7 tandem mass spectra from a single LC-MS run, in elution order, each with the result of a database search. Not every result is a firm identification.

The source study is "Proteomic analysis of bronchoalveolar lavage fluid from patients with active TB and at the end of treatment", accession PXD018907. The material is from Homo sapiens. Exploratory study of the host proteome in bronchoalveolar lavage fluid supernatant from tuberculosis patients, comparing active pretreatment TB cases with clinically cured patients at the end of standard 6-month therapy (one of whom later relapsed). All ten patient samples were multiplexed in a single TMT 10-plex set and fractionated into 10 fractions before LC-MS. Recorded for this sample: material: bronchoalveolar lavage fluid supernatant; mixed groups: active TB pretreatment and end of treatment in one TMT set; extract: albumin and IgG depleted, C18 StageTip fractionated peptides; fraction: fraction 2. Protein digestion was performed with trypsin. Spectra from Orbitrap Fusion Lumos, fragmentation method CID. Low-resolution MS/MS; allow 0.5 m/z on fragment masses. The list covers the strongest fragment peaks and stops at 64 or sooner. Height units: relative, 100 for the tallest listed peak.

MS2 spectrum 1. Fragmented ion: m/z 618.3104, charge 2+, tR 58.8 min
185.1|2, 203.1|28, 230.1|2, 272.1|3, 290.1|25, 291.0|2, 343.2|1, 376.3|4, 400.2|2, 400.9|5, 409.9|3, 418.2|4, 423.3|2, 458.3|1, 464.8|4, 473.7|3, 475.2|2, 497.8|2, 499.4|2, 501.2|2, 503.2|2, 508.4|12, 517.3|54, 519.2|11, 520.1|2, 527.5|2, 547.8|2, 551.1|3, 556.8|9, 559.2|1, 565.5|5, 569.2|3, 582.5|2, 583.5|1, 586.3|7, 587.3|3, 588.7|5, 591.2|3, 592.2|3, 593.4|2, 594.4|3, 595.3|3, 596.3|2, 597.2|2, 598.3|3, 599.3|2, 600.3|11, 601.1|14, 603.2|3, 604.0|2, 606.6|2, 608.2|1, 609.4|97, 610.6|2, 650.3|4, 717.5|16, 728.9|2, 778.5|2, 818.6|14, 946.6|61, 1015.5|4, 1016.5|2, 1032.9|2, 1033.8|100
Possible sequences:
1. [TMT6plex]-DIQMTQSPS 99%
Mods: a TMT 6/10/11-plex tag on the N-terminus; Elemental formula: C48[13C]4H87N12[15N]O19S; Theoretical neutral mass: 1234.6066 Da; Bond coverage: 5 of 8; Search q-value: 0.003
Identified fragments:
185.1|2 [n/a], 203.1|28 [y2], 230.1|2 [n/a], 272.1|3 [y3-H2O], 290.1|25 [y3], 291.0|2 [n/a], 343.2|1 [n/a], 376.3|4 [n/a], 400.2|2 [y4-H2O], 400.9|5 [n/a], 409.9|3 [n/a], 418.2|4 [y4], 423.3|2 [n/a], 458.3|1 [n/a], 464.8|4 [n/a], 473.7|3 [n/a], 475.2|2 [n/a], 497.8|2 [n/a], 499.4|2 [n/a], 501.2|2 [y5-H2O], 503.2|2 [n/a], 508.4|12 [n/a], 517.3|54 [n/a], 519.2|11 [y5], 520.1|2 [y5 13C], 527.5|2 [n/a], 547.8|2 [n/a], 551.1|3 [n/a], 556.8|9 [n/a], 559.2|1 [n/a], 565.5|5 [n/a], 569.2|3 [n/a], 582.5|2 [n/a], 583.5|1 [n/a], 586.3|7 [b3], 587.3|3 [b3 13C], 588.7|5 [n/a], 591.2|3 [n/a], 592.2|3 [n/a], 593.4|2 [n/a], 594.4|3 [n/a], 595.3|3 [n/a], 596.3|2 [n/a], 597.2|2 [n/a], 598.3|3 [n/a], 599.3|2 [n/a], 600.3|11 [n/a], 601.1|14 [n/a], 603.2|3 [n/a], 604.0|2 [n/a], 606.6|2 [n/a], 608.2|1 [n/a], 609.4|97 [parent-H2O^2], 610.6|2 [n/a], 650.3|4 [y6], 717.5|16 [b4], 728.9|2 [n/a], 778.5|2 [n/a], 818.6|14 [b5], 946.6|61 [b6], 1015.5|4 [b7-H2O], 1016.5|2 [n/a], 1032.9|2 [n/a], 1033.8|100 [b7]

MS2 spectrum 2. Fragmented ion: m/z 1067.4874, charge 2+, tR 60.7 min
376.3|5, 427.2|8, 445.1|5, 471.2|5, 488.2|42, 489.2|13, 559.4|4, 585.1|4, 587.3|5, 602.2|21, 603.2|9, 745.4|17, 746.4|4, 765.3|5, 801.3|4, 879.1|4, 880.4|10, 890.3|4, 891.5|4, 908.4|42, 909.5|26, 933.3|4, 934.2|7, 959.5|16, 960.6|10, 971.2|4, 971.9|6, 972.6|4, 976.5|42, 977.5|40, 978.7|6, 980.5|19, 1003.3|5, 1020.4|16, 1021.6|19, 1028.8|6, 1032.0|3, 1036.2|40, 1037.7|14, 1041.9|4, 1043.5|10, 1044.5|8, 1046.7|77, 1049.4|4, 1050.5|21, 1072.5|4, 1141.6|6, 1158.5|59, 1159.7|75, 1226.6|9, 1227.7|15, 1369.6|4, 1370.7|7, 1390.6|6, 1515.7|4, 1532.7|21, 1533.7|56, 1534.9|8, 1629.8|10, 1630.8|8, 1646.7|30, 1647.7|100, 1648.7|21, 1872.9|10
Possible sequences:
1. [TMT6plex]-NNEGTYYSPNYNPQ[Deamidated]SR 75%
2. [TMT6plex]-NNEGTYYSPNYN[Deamidated]PQSR 10%
The site of the modification is ambiguous.
Protein match: Ceruloplasmin (CP, P00450); Protein's organism: Homo sapiens
Identified fragments for the first candidate:
376.3|5 [n/a], 427.2|8 [n/a], 445.1|5 [n/a], 471.2|5 [y4-NH3], 488.2|42 [y4], 489.2|13 [y4 13C], 559.4|4 [a3], 585.1|4 [n/a], 587.3|5 [b3], 602.2|21 [y5], 603.2|9 [y5 13C], 745.4|17 [b5], 746.4|4 [b5 13C], 765.3|5 [y6], 801.3|4 [n/a], 879.1|4 [n/a], 880.4|10 [a6], 890.3|4 [b6-H2O], 891.5|4 [b6-NH3], 908.4|42 [b6], 909.5|26 [b6 13C], 933.3|4 [n/a], 934.2|7 [n/a], 959.5|16 [y8-NH3], 960.6|10 [y8-NH3 13C], 971.2|4 [n/a], 971.9|6 [n/a], 972.6|4 [n/a], 976.5|42 [y8], 977.5|40 [n/a], 978.7|6 [n/a], 980.5|19 [n/a], 1003.3|5 [n/a], 1020.4|16 [n/a], 1021.6|19 [n/a], 1028.8|6 [n/a], 1032.0|3 [n/a], 1036.2|40 [n/a], 1037.7|14 [n/a], 1041.9|4 [n/a], 1043.5|10 [a7], 1044.5|8 [n/a], 1046.7|77 [n/a], 1049.4|4 [n/a], 1050.5|21 [n/a], 1072.5|4 [n/a], 1141.6|6 [b8-NH3], 1158.5|59 [b8], 1159.7|75 [n/a], 1226.6|9 [y10], 1227.7|15 [a9], 1369.6|4 [b10], 1370.7|7 [n/a], 1390.6|6 [n/a], 1515.7|4 [b11-NH3], 1532.7|21 [b11], 1533.7|56 [n/a], 1534.9|8 [n/a], 1629.8|10 [b12-NH3], 1630.8|8 [b12-NH3 13C], 1646.7|30 [b12], 1647.7|100 [n/a], 1648.7|21 [n/a], 1872.9|10 [b14]

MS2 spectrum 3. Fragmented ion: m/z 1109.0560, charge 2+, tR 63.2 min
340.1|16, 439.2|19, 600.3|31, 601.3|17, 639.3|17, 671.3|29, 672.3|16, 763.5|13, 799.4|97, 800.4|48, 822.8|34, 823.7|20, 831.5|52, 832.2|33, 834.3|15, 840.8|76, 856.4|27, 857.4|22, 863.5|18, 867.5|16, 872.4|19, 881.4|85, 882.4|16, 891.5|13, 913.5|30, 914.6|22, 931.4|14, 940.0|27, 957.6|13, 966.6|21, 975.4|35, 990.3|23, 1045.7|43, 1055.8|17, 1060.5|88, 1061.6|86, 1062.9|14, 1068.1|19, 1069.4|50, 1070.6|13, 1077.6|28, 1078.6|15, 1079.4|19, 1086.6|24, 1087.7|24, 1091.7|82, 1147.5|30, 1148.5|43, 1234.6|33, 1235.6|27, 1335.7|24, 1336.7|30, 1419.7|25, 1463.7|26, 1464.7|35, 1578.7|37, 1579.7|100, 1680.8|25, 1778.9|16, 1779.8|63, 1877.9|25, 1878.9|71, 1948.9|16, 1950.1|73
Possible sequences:
1. [TMT6plex]-QQNAQGGFSSTQDTVVALH 99%
Mods: a TMT 6/10/11-plex tag on the N-terminus; Elemental formula: C91[13C]4H150N27[15N]O33; Theoretical neutral mass: 2216.1025 Da; Bond coverage: 14 of 18; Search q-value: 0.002
Identified fragments:
340.1|16 [y3], 439.2|19 [y4], 600.3|31 [b3], 601.3|17 [n/a], 639.3|17 [y6], 671.3|29 [b4], 672.3|16 [b4 13C], 763.5|13 [n/a], 799.4|97 [b5], 800.4|48 [b5 13C], 822.8|34 [n/a], 823.7|20 [n/a], 831.5|52 [n/a], 832.2|33 [n/a], 834.3|15 [n/a], 840.8|76 [n/a], 856.4|27 [b6], 857.4|22 [n/a], 863.5|18 [n/a], 867.5|16 [n/a], 872.4|19 [n/a], 881.4|85 [n/a], 882.4|16 [y8], 891.5|13 [n/a], 913.5|30 [b7], 914.6|22 [b7 13C], 931.4|14 [n/a], 940.0|27 [n/a], 957.6|13 [n/a], 966.6|21 [n/a], 975.4|35 [n/a], 990.3|23 [n/a], 1045.7|43 [n/a], 1055.8|17 [n/a], 1060.5|88 [b8], 1061.6|86 [n/a], 1062.9|14 [n/a], 1068.1|19 [n/a], 1069.4|50 [n/a], 1070.6|13 [n/a], 1077.6|28 [n/a], 1078.6|15 [n/a], 1079.4|19 [n/a], 1086.6|24 [n/a], 1087.7|24 [n/a], 1091.7|82 [n/a], 1147.5|30 [b9], 1148.5|43 [n/a], 1234.6|33 [b10], 1235.6|27 [b10 13C], 1335.7|24 [b11], 1336.7|30 [n/a], 1419.7|25 [n/a], 1463.7|26 [b12], 1464.7|35 [n/a], 1578.7|37 [b13], 1579.7|100 [n/a], 1680.8|25 [n/a], 1778.9|16 [b15], 1779.8|63 [n/a], 1877.9|25 [b16], 1878.9|71 [n/a], 1948.9|16 [b17], 1950.1|73 [n/a]

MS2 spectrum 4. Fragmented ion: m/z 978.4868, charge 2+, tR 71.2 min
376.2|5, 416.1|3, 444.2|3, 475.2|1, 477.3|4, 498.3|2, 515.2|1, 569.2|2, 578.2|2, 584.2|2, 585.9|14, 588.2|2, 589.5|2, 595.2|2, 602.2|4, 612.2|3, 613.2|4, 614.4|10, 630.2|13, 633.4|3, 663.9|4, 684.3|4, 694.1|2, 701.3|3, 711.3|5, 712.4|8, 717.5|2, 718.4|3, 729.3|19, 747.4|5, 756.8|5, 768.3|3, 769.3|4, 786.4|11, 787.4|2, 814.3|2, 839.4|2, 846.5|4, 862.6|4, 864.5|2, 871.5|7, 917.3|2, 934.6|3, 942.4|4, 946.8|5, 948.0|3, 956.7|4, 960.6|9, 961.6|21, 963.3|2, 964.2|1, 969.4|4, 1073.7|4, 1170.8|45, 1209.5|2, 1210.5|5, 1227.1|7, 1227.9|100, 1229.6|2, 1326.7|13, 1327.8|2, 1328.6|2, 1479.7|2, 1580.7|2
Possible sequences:
1. DVNDWVGPPNDNGVTK[TMT6plex] 99%
Mods: a TMT 6/10/11-plex tag on K16; Elemental formula: C82[13C]4H131N22[15N]O29; Theoretical neutral mass: 1954.9588 Da; Bond coverage: 11 of 15; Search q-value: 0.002; Protein match: Alpha-amylase 1A (AMY1A, P0DUB6); Protein's organism: Homo sapiens
Identified fragments:
376.2|5 [y1], 416.1|3 [a4], 444.2|3 [b4], 475.2|1 [n/a], 477.3|4 [y2], 498.3|2 [n/a], 515.2|1 [n/a], 569.2|2 [n/a], 578.2|2 [n/a], 584.2|2 [n/a], 585.9|14 [y9^2], 588.2|2 [n/a], 589.5|2 [n/a], 595.2|2 [n/a], 602.2|4 [a5], 612.2|3 [b5-H2O], 613.2|4 [b5-NH3], 614.4|10 [y10^2], 630.2|13 [b5], 633.4|3 [y4], 663.9|4 [y11^2], 684.3|4 [n/a], 694.1|2 [n/a], 701.3|3 [a6], 711.3|5 [b6-H2O], 712.4|8 [b6-NH3], 717.5|2 [n/a], 718.4|3 [n/a], 729.3|19 [b6], 747.4|5 [y5], 756.8|5 [y12^2], 768.3|3 [b7-H2O], 769.3|4 [b7-NH3], 786.4|11 [b7], 787.4|2 [b7 13C], 814.3|2 [n/a], 839.4|2 [n/a], 846.5|4 [n/a], 862.6|4 [y6], 864.5|2 [n/a], 871.5|7 [y14^2], 917.3|2 [n/a], 934.6|3 [n/a], 942.4|4 [n/a], 946.8|5 [n/a], 948.0|3 [n/a], 956.7|4 [n/a], 960.6|9 [n/a], 961.6|21 [n/a], 963.3|2 [b9-NH3], 964.2|1 [b9-NH3 13C], 969.4|4 [parent-H2O^2], 1073.7|4 [y8], 1170.8|45 [y9], 1209.5|2 [b11], 1210.5|5 [y10-NH3], 1227.1|7 [n/a], 1227.9|100 [y10], 1229.6|2 [n/a], 1326.7|13 [y11], 1327.8|2 [y11 13C], 1328.6|2 [n/a], 1479.7|2 [b14], 1580.7|2 [b15]

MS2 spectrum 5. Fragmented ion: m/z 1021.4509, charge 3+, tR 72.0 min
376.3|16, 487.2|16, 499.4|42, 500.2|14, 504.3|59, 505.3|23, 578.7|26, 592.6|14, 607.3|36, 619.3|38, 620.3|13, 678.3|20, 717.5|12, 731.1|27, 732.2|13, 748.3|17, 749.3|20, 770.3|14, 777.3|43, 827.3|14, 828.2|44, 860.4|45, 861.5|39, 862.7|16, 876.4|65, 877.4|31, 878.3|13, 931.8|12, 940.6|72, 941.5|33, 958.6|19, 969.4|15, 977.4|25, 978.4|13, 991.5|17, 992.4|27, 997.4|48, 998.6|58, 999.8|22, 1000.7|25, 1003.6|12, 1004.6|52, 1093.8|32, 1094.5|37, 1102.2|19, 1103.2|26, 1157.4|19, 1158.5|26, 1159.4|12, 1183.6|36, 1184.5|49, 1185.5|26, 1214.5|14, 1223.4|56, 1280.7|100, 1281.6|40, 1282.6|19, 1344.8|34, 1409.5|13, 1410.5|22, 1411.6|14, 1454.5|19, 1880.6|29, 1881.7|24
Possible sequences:
1. [TMT6plex]-DTWVEHWPEEDEC[Carbamidomethyl]QDEEN[Deamidated]QK[TMT6plex] 95%
Mods: a TMT 6/10/11-plex tag on the N-terminus, carbamidomethylation on C13, deamidation on N18 and a TMT 6/10/11-plex tag on K20; Elemental formula: C125[13C]8H190N30[15N]2O49S; Theoretical neutral mass: 3061.3289 Da; Bond coverage: 11 of 19; Protein match: Complement C3 (C3, P01024); Protein's organism: Homo sapiens
Identified fragments:
376.3|16 [y1], 487.2|16 [y2-NH3], 499.4|42 [b6^2], 500.2|14 [n/a], 504.3|59 [y2], 505.3|23 [y2 13C], 578.7|26 [n/a], 592.6|14 [n/a], 607.3|36 [n/a], 619.3|38 [y3], 620.3|13 [y3 13C], 678.3|20 [n/a], 717.5|12 [n/a], 731.1|27 [n/a], 732.2|13 [n/a], 748.3|17 [y4], 749.3|20 [n/a], 770.3|14 [b10^2], 777.3|43 [n/a], 827.3|14 [y11^2 or b11^2], 828.2|44 [n/a], 860.4|45 [b5], 861.5|39 [n/a], 862.7|16 [n/a], 876.4|65 [n/a], 877.4|31 [y5], 878.3|13 [y5 13C], 931.8|12 [y13-NH3^2 or y13-H2O^2], 940.6|72 [y13^2], 941.5|33 [n/a], 958.6|19 [n/a], 969.4|15 [a6], 977.4|25 [n/a], 978.4|13 [n/a], 991.5|17 [n/a], 992.4|27 [y6], 997.4|48 [b6], 998.6|58 [n/a], 999.8|22 [n/a], 1000.7|25 [n/a], 1003.6|12 [n/a], 1004.6|52 [n/a], 1093.8|32 [b15^2], 1094.5|37 [n/a], 1102.2|19 [y15^2], 1103.2|26 [n/a], 1157.4|19 [n/a], 1158.5|26 [n/a], 1159.4|12 [n/a], 1183.6|36 [b7], 1184.5|49 [n/a], 1185.5|26 [n/a], 1214.5|14 [n/a], 1223.4|56 [n/a], 1280.7|100 [n/a], 1281.6|40 [n/a], 1282.6|19 [n/a], 1344.8|34 [n/a], 1409.5|13 [y9], 1410.5|22 [n/a], 1411.6|14 [n/a], 1454.5|19 [n/a], 1880.6|29 [n/a], 1881.7|24 [n/a]

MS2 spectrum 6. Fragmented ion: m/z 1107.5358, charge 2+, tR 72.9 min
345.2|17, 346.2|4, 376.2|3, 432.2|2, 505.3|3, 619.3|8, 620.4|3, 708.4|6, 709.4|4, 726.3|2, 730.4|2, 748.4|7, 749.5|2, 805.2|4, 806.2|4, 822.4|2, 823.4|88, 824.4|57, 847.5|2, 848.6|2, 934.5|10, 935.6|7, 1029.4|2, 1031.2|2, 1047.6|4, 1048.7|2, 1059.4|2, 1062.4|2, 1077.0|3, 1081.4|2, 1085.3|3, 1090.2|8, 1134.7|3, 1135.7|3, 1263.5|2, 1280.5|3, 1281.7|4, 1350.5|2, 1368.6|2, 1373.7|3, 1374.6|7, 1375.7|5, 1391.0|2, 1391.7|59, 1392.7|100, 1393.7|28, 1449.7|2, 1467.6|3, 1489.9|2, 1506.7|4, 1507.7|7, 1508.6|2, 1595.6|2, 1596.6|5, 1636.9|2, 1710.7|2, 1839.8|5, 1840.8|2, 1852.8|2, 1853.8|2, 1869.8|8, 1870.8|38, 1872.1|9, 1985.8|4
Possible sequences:
1. [TMT6plex]-N[Deamidated]SFEDPC[Carbamidomethyl]SLSVENEK[TMT6plex] 99%
Mods: a TMT 6/10/11-plex tag on the N-terminus, deamidation on N1, carbamidomethylation on C7 and a TMT 6/10/11-plex tag on K15; Elemental formula: C88[13C]8H150N20[15N]2O35S; Theoretical neutral mass: 2213.0564 Da; Bond coverage: 12 of 14; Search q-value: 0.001; Protein match: Mucin-5AC (MUC5AC, P98088); Protein's organism: Homo sapiens
Identified fragments:
345.2|17 [b1], 346.2|4 [n/a], 376.2|3 [y1], 432.2|2 [b2], 505.3|3 [y2], 619.3|8 [y3], 620.4|3 [y3 13C], 708.4|6 [b4], 709.4|4 [n/a], 726.3|2 [n/a], 730.4|2 [y4-H2O], 748.4|7 [y4], 749.5|2 [y4 13C], 805.2|4 [b5-H2O], 806.2|4 [n/a], 822.4|2 [n/a], 823.4|88 [b5], 824.4|57 [b5 13C], 847.5|2 [y5], 848.6|2 [n/a], 934.5|10 [y6], 935.6|7 [n/a], 1029.4|2 [n/a], 1031.2|2 [n/a], 1047.6|4 [y7], 1048.7|2 [y7 13C], 1059.4|2 [n/a], 1062.4|2 [b7-H2O], 1077.0|3 [n/a], 1081.4|2 [n/a], 1085.3|3 [n/a], 1090.2|8 [n/a], 1134.7|3 [y8], 1135.7|3 [n/a], 1263.5|2 [n/a], 1280.5|3 [b9], 1281.7|4 [n/a], 1350.5|2 [n/a], 1368.6|2 [n/a], 1373.7|3 [y10-H2O], 1374.6|7 [y10-NH3], 1375.7|5 [y10-NH3 13C], 1391.0|2 [n/a], 1391.7|59 [y10], 1392.7|100 [n/a], 1393.7|28 [n/a], 1449.7|2 [b11-NH3], 1467.6|3 [n/a], 1489.9|2 [n/a], 1506.7|4 [y11], 1507.7|7 [n/a], 1508.6|2 [n/a], 1595.6|2 [b12], 1596.6|5 [n/a], 1636.9|2 [n/a], 1710.7|2 [n/a], 1839.8|5 [n/a], 1840.8|2 [n/a], 1852.8|2 [y14-NH3], 1853.8|2 [y14-NH3 13C], 1869.8|8 [y14], 1870.8|38 [n/a], 1872.1|9 [n/a], 1985.8|4 [n/a]

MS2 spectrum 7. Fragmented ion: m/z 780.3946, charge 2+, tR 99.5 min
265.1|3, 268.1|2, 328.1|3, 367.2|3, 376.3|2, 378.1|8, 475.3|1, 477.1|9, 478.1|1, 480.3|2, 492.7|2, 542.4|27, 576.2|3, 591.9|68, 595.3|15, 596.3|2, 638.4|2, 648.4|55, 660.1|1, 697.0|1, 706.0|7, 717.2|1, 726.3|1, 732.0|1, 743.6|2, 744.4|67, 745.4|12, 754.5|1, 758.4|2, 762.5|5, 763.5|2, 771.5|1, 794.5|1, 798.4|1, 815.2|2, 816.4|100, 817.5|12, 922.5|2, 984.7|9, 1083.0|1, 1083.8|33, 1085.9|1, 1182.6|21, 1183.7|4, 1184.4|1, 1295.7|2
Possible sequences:
1. [TMT6plex]-GDEEGVPAVVIDM 99%
Mods: a TMT 6/10/11-plex tag on the N-terminus; Elemental formula: C64[13C]4H111N14[15N]O24S; Theoretical neutral mass: 1558.7752 Da; Bond coverage: 5 of 12; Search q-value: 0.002; Protein match: Plastin-2 (LCP1, P13796); Protein's organism: Homo sapiens
Identified fragments:
265.1|3 [y2], 268.1|2 [n/a], 328.1|3 [n/a], 367.2|3 [n/a], 376.3|2 [n/a], 378.1|8 [y3], 475.3|1 [n/a], 477.1|9 [y4], 478.1|1 [y4 13C], 480.3|2 [n/a], 492.7|2 [n/a], 542.4|27 [n/a], 576.2|3 [y5], 591.9|68 [n/a], 595.3|15 [n/a], 596.3|2 [n/a], 638.4|2 [n/a], 648.4|55 [n/a], 660.1|1 [n/a], 697.0|1 [n/a], 706.0|7 [n/a], 717.2|1 [n/a], 726.3|1 [n/a], 732.0|1 [n/a], 743.6|2 [n/a], 744.4|67 [y7], 745.4|12 [y7 13C], 754.5|1 [n/a], 758.4|2 [n/a], 762.5|5 [n/a], 763.5|2 [n/a], 771.5|1 [n/a], 794.5|1 [n/a], 798.4|1 [n/a], 815.2|2 [n/a], 816.4|100 [b6], 817.5|12 [b6 13C], 922.5|2 [n/a], 984.7|9 [b8], 1083.0|1 [n/a], 1083.8|33 [b9], 1085.9|1 [n/a], 1182.6|21 [b10], 1183.7|4 [b10 13C], 1184.4|1 [n/a], 1295.7|2 [b11]